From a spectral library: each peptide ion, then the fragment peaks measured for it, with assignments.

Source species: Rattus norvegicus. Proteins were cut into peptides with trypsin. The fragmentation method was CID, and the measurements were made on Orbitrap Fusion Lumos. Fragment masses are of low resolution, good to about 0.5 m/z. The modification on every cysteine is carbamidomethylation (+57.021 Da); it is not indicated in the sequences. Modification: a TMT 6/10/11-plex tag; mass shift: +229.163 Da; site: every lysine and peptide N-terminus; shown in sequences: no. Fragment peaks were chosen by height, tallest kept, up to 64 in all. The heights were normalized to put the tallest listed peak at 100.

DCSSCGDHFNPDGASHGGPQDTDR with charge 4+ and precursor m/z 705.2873
391.22 ... 25.1 "y3"
491.80 ... 30.8 "y9++"
535.42 ... 7.7 "y10++"
560.74 ... 28.3
561.59 ... 5.3
574.94 ... 59.1 "b8++"
590.41 ... 10.9
592.21 ... 6.5 "b3"
599.29 ... 69.1 "y12++"
599.93 ... 29.3
603.47 ... 26.0 "y17+++"
634.19 ... 13.1 "y5"
637.79 ... 5.5
643.19 ... 8.0
648.32 ... 30.2 "b9++"
649.46 ... 22.8
652.78 ... 25.5
656.91 ... 7.5 "y13++"
658.79 ... 16.3 "b16+++"
661.25 ... 5.2 "b4-H2O"
671.51 ... 5.8
672.45 ... 8.9
673.44 ... 5.6
674.44 ... 5.1
677.79 ... 48.0 "b17+++"
679.24 ... 8.7 "b4"
682.62 ... 12.8
687.39 ... 9.4
688.33 ... 6.0
690.96 ... 16.8
691.88 ... 9.0
693.29 ... 10.6
696.67 ... 64.6
731.25 ... 22.0 "y6"
732.24 ... 5.5 "y6 M+1"
753.75 ... 12.4
762.53 ... 29.8 "y15++"
788.37 ... 35.7 "y7"
789.37 ... 9.9 "y7 M+1"
802.55 ... 12.4 "b12-H2O++"
804.19 ... 11.5
810.14 ... 60.0 "b21+++"
811.42 ... 100.0 "b12++"
812.37 ... 12.5
836.03 ... 30.3 "y16++"
839.60 ... 9.7
840.37 ... 7.9
845.35 ... 85.8 "y8"
846.35 ... 26.7 "y8 M+1"
866.43 ... 5.0 "b14-H2O++"
875.52 ... 28.8 "b14++"
876.47 ... 16.8
882.25 ... 57.8 "b23+++"
887.70 ... 9.6
896.31 ... 6.3 "b6"
904.65 ... 11.2 "y17++"
909.81 ... 36.8
910.42 ... 31.9
919.06 ... 38.6 "b15++"
919.93 ... 6.7
982.43 ... 7.9 "y9"
987.51 ... 6.3 "b16++"
1011.35 ... 37.6 "b7"
1012.37 ... 9.9 "b7 M+1"
Match confidence: 99%

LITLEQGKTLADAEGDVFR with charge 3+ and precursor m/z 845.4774
343.28 ... 13.5 "b1"
421.25 ... 31.3 "y3"
456.34 ... 10.1 "b2"
593.33 ... 21.0 "y5"
670.46 ... 9.3 "b4"
671.60 ... 23.1 "b8++"
721.86 ... 10.5
722.59 ... 11.8
778.66 ... 23.2 "b10++"
785.53 ... 8.5
793.40 ... 71.1 "y7"
794.36 ... 24.8 "y7 M+1"
799.54 ... 21.2 "b5"
800.61 ... 11.6 "b5 M+1"
801.62 ... 9.4
802.54 ... 10.8
804.56 ... 14.3 "y13++"
811.33 ... 10.1
812.44 ... 14.8
813.77 ... 43.3 "b11++"
814.60 ... 12.3
818.57 ... 8.5
823.12 ... 8.6
824.17 ... 13.8
827.48 ... 8.3
828.46 ... 12.6
829.67 ... 17.4
830.81 ... 21.1
831.97 ... 8.7
833.14 ... 9.7
833.92 ... 9.9
835.18 ... 8.6
836.55 ... 9.3
859.86 ... 15.6
862.68 ... 10.8
868.73 ... 27.8 "y14++"
871.52 ... 76.1 "b12++"
872.18 ... 57.1
907.13 ... 13.0 "b13++"
908.23 ... 14.2 "y8"
933.26 ... 10.8 "y15++"
943.61 ... 8.3
949.74 ... 16.3
963.13 ... 8.6
971.49 ... 19.1 "b14++"
972.15 ... 20.1
974.57 ... 9.0
975.53 ... 10.8
979.48 ... 13.7 "y9"
990.04 ... 9.2
1010.17 ... 8.3
1013.15 ... 16.2
1040.32 ... 30.8 "y17++"
1057.83 ... 100.0 "b16++"
1092.61 ... 9.2 "y10"
1096.92 ... 36.5 "y18++"
1107.72 ... 9.5
1153.46 ... 21.5
1180.93 ... 19.3 "b18++"
1187.68 ... 10.0
1189.08 ... 52.0
1189.82 ... 62.8
1190.79 ... 22.6
1193.55 ... 10.9 "y11"
Match confidence: 99%